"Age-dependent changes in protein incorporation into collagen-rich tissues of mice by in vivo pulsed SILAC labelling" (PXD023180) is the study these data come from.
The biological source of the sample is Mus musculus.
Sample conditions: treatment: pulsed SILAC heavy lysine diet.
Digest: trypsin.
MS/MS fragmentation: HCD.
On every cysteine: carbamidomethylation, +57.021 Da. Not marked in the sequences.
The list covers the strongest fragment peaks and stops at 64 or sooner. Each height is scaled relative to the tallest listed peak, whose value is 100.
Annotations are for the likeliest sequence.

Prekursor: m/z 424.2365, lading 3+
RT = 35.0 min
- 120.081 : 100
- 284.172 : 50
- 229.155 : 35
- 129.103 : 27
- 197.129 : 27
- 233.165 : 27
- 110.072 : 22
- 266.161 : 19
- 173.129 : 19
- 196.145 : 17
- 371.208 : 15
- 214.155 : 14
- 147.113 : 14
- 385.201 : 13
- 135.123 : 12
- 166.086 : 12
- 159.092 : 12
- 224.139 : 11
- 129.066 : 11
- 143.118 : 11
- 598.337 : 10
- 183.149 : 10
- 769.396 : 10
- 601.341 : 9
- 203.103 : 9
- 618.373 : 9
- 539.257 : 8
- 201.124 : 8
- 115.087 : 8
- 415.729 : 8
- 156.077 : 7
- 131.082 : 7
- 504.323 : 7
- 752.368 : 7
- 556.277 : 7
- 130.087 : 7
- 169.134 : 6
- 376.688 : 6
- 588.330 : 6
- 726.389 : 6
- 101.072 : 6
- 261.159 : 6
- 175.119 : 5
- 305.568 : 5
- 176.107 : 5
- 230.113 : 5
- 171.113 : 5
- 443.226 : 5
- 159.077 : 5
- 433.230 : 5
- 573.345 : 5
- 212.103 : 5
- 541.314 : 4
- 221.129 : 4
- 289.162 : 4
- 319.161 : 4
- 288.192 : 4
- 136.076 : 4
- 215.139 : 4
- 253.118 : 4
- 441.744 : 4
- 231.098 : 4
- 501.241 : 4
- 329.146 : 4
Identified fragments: y(1) +K = 147.113; y(2) +H = 284.172; y(3)++ +R[+0.9840] = 221.129; y(7) = 769.396; y(7)++ = 385.201; y(8)++ +L = 441.744; y(1)-H2O = 129.103; y(1)-NH3 = 130.087; y(2)-H2O = 266.161; y(4)-NH3 = 539.257; y(7)-NH3 = 752.368; y(7)-NH3++ = 376.688; y(8)-NH3++ = 433.230; b(2)-H2O = 224.139; b(3)-H2O = 371.208; b(5)-H2O = 541.314; b(6)-H2O = 598.337; a(1) = 101.072; a(2) = 214.155; internal LG-CO = 143.118; internal LG = 171.113; internal IF-CO = 233.165; internal IF = 261.159; internal GGVD = 329.146; Imm-H = 110.072; Imm-F = 120.081
Possible peptides:
- QIFLGGVDR[+0.9840]HK: 90%
Modifications: citrullination on R9 | Formula: C57H91N17O16 | Theoretical neutral mass: 1269.6830 Da | Intensity explained: 56% | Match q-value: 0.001 | Protein match: ADP/ATP translocase 1 (Slc25a4, P48962)